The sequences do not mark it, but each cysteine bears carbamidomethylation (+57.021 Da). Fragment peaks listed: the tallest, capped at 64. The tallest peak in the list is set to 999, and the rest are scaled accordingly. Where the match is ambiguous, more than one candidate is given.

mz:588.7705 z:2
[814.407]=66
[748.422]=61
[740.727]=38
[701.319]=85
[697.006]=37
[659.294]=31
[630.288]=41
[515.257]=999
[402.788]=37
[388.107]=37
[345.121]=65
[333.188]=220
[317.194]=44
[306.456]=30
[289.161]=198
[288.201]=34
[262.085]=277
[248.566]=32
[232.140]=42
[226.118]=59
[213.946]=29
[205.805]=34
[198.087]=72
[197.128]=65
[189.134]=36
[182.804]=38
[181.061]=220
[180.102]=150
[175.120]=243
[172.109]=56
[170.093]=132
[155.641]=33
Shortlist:
- NM[Oxidation]TLADPENR (confident, 99%)
Mods: oxidation on M2; Bond coverage: 7 of 9; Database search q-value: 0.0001; Protein: Beta-1-syntrophin (Sntb1, Q99L88); Residues: 253-262; Neutral mass: 1175.526 Da; Order not shown by the fragments: N1-M2, P7-E8
Identified fragments:
- y1+, 175.120
- b2-CH4SO+, 198.087
- b2+, 262.085
- y2+, 289.161
- b3-H2O+, 345.121
- y4+, 515.257
- y5+, 630.288
- y6+, 701.319
- y7+, 814.407

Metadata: Derived from Mus musculus. Digestion: trypsin. Fragmentation was carried out by HCD, with Q Exactive as the instrument.